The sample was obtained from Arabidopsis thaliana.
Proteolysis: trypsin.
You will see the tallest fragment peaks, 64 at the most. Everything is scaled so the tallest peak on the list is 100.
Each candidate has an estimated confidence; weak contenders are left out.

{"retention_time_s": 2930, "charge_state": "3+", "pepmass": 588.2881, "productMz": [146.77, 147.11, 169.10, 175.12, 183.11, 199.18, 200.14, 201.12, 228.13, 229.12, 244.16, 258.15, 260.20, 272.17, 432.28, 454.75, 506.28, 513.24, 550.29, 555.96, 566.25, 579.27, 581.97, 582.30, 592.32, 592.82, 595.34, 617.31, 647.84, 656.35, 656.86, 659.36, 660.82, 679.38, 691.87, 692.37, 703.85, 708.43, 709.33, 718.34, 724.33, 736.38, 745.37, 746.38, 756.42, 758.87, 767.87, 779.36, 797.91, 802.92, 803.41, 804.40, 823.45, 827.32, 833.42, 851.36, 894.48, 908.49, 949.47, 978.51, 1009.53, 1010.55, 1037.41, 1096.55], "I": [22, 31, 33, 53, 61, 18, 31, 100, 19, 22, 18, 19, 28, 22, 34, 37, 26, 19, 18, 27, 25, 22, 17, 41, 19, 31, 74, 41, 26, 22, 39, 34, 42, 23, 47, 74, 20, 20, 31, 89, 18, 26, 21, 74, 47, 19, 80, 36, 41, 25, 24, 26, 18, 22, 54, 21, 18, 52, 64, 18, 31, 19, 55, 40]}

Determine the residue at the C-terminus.
K (lysine).

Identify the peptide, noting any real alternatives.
{"EVVDSHSDADIYTALK": 0.99}

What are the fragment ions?
| m/z | ion |
|---|---|
| 147.11 | y1 |
| 201.12 | a2 |
| 229.12 | b2 |
| 260.20 | y2 |
| 432.28 | y4 |
| 595.34 | y5 |
| 617.31 | y11^2+ |
| 660.82 | y12^2+ |
| 708.43 | y6 |
| 709.33 | y13-18^2+ |
| 718.34 | y13^2+ |
| 758.87 | y14-18^2+ |
| 767.87 | y14^2+ |
| 823.45 | y7 |
| 1009.53 | y9 |
| 1037.41 | b10-18 |
| 1096.55 | y10 |

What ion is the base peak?
Assignment for m/z 201.12: a2, i.e. the first 2 residues (EV), charge 1+, minus CO.

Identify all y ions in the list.
y1, y2, y4, y5, y6, y7, y9, y10, y11, y12, y13 and y14.